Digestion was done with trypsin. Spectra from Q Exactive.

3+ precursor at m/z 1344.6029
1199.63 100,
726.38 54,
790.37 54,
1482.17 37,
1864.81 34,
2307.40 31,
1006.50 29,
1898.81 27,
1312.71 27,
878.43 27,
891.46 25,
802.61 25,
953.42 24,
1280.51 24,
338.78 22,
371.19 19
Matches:
#1 EQLQEHLQPM(ox)PEHDYFEFFSNDTSLYPHM(ox)YAR (60%)
#2 something else (40%)
Peak labels: y(6) at 790.37; y(15) at 1864.81; b(8) at 1006.50; b(7) at 878.43; y(7) at 953.42; b(3) at 371.19